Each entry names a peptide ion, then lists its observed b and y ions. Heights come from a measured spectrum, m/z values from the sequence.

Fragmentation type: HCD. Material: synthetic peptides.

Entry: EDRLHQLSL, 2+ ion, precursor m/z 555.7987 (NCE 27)
(110.071,1) = immonium H
(132.102,3) = y1
(219.134,16) = y2
(245.077,1) = b2
(326.164,3) = b5^2
(332.218,5) = y3
(390.193,100) = b6^2
(401.178,3) = b3
(433.764,3) = y7^2
(446.735,61) = b7^2
(460.277,5) = y4
(490.251,51) = b8^2
(491.277,4) = y8^2
(514.262,5) = b4
(597.336,4) = y5
(651.321,38) = b5
(710.420,1) = y6
(779.379,22) = b6
(866.521,1) = y7
(892.464,9) = b7
(979.496,2) = b8

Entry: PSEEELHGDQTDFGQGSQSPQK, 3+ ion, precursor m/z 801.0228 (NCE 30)
(147.113,13) = y1
(185.092,28) = b2
(275.171,5) = y2
(314.135,13) = b3
(372.224,81) = y3
(411.685,8) = b7^2
(430.217,3) = y8^2
(440.196,5) = b8^2
(443.177,13) = b4
(458.728,3) = y9^2
(459.256,36) = y4
(497.709,19) = b9^2
(532.262,5) = y10^2
(561.739,23) = b10^2
(572.220,18) = b5
(587.315,10) = y5
(612.262,9) = b11^2
(669.776,100) = b12^2
(674.347,20) = y6
(685.304,18) = b6
(731.368,100) = y7
(743.310,14) = b13^2
(771.821,10) = b14^2
(790.353,3) = y15^2
(822.363,23) = b7
(835.850,10) = b15^2
(858.882,15) = y16^2
(864.361,6) = b16^2
(879.384,5) = b8
(907.877,3) = b17^2
(915.424,8) = y17^2
(916.448,79) = y9
(971.906,3) = b18^2
(979.946,3) = y18^2
(994.411,14) = b9
(1044.467,6) = y19^2
(1063.517,33) = y10
(1108.988,11) = y20^2
(1122.470,8) = b10
(1152.504,30) = y21^2
(1178.544,14) = y11
(1223.517,5) = b11
(1279.591,11) = y12
(1338.544,20) = b12
(1407.650,4) = y13
(1485.613,6) = b13
(1542.634,6) = b14
(1579.698,9) = y15

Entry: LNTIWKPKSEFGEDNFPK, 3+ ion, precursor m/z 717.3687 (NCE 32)
(147.113,25) = y1
(228.134,70) = b2
(244.166,100) = y2
(329.182,67) = b3
(391.234,12) = y3
(505.277,29) = y4
(620.304,14) = y5
(628.345,5) = b5
(649.307,9) = y11^2
(697.833,54) = y12^2
(749.346,8) = y6
(761.880,34) = y13^2
(806.368,37) = y7
(854.920,38) = y14^2
(880.436,3) = b15^2
(911.462,17) = y15^2
(953.436,31) = y8
(953.970,3) = b16^2
(961.986,25) = y16^2
(1019.007,14) = y17^2
(1082.479,10) = y9
(1169.511,23) = y10
(1297.606,5) = y11
(1394.659,62) = y12
(1522.754,3) = y13

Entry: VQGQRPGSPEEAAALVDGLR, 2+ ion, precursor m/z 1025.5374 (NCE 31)
(175.119,16) = y1
(228.134,5) = b2
(345.224,100) = y3
(413.214,2) = b4
(460.251,3) = y4
(559.320,1) = y5
(569.315,16) = b5
(583.283,1) = b11^2
(618.802,2) = b12^2
(654.321,5) = b13^2
(672.404,2) = y6
(689.839,5) = b14^2
(741.383,4) = y15^2
(743.441,2) = y7
(746.381,2) = b15^2
(810.422,3) = b8
(814.478,2) = y8
(819.434,2) = y16^2
(883.463,2) = y17^2
(885.515,8) = y9
(911.974,3) = y18^2
(976.003,1) = y19^2
(1014.558,6) = y10
(1036.517,5) = b10
(1165.560,7) = b11
(1236.597,1) = b12
(1240.653,8) = y12
(1307.634,2) = b13
(1327.685,2) = y13
(1378.671,3) = b14
(1481.759,22) = y15
(1491.755,2) = b15
(1590.823,3) = b16
(1705.850,48) = b17
(1875.956,3) = b19

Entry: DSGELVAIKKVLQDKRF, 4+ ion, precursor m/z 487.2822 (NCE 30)
(166.086,5) = y1
(203.066,26) = b2
(225.645,1) = y3^2
(260.088,1) = b3
(283.158,1) = y4^2
(322.187,2) = y2
(347.188,1) = y5^2
(387.908,2) = y9^3
(389.130,2) = b4
(403.730,3) = y6^2
(425.603,3) = y10^3
(449.282,19) = y11^3
(450.282,23) = y3
(453.264,5) = y7^2
(461.273,6) = b13^3
(482.305,35) = y12^3
(502.214,1) = b5
(517.311,8) = y8^2
(520.000,49) = y13^3
(563.014,17) = y14^3
(565.309,5) = y4
(581.359,20) = y9^2
(582.021,100) = y15^3
(611.031,15) = y16^3
(637.901,19) = y10^2
(673.419,72) = y11^2
(691.406,1) = b13^2
(693.368,7) = y5
(722.954,34) = y12^2
(779.496,15) = y13^2
(806.452,5) = y6
(844.017,1) = y14^2
(905.520,5) = y7
(1033.615,3) = y8
(1161.710,1) = y9

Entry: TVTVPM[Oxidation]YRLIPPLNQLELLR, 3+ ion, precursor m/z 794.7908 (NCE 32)
(175.119,8) = y1
(201.123,53) = b2
(302.171,27) = b3
(401.239,2) = b4
(401.287,4) = y3
(530.330,6) = y4
(539.292,2) = b9^2
(548.330,8) = y9^2
(596.856,81) = y10^2
(643.414,6) = y5
(771.472,4) = y6
(869.522,4) = y14^2
(885.515,12) = y7
(943.040,2) = y15^2
(964.492,1) = b8
(991.566,100) = y16^2
(998.599,3) = y8
(1041.101,11) = y17^2
(1077.576,5) = b9
(1091.625,72) = y18^2
(1095.652,17) = y9
(1190.660,19) = b10
(1192.705,52) = y10
(1418.873,2) = y12

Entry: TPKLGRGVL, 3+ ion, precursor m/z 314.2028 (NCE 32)
(132.102,30) = y1
(199.108,6) = b2
(327.208,13) = b6^2
(355.719,9) = b7^2
(371.750,5) = y7^2
(405.253,1) = b8^2
(420.277,5) = y8^2
(440.287,1) = b4
(444.293,2) = y4
(501.314,41) = y5
(614.398,100) = y6
(710.431,3) = b7
(742.493,48) = y7

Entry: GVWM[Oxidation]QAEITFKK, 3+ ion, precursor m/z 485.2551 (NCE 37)
(147.113,40) = y1
(157.097,36) = b2
(262.166,8) = y4^2
(275.208,62) = y2
(318.708,6) = y5^2
(343.176,13) = b3
(418.747,3) = y7^2
(422.276,46) = y3
(490.212,7) = b4
(523.324,100) = y4
(556.294,8) = y9^2
(618.270,5) = b5
(636.408,44) = y5
(689.308,2) = b6
(765.451,36) = y6
(836.488,46) = y7
(964.546,28) = y8
(1111.582,9) = y9

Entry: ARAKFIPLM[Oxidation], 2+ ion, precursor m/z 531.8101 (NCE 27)
(166.053,32) = y1
(228.146,1) = b2
(279.137,7) = y2
(344.219,2) = b6^2
(376.190,83) = y3
(392.745,17) = b7^2
(427.278,4) = b4
(449.287,38) = b8^2
(489.274,5) = y4
(574.346,7) = b5
(687.430,100) = b6
(784.483,3) = b7
(835.475,2) = y7
(897.567,23) = b8

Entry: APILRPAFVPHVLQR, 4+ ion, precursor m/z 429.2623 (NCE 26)
(169.097,12) = b2
(175.119,5) = y1
(258.169,2) = y4^2
(276.187,1) = b5^2
(303.178,6) = y2
(324.713,1) = b6^2
(326.698,8) = y5^2
(375.224,51) = y6^2
(416.262,39) = y3
(440.595,5) = y11^3
(478.289,59) = y12^3
(483.300,1) = b9^2
(515.330,43) = y4
(515.984,100) = y13^3
(548.335,55) = y14^3
(551.366,2) = b5
(582.338,7) = y10^2
(652.389,14) = y5
(716.930,2) = y12^2
(749.442,30) = y6
(965.593,1) = b9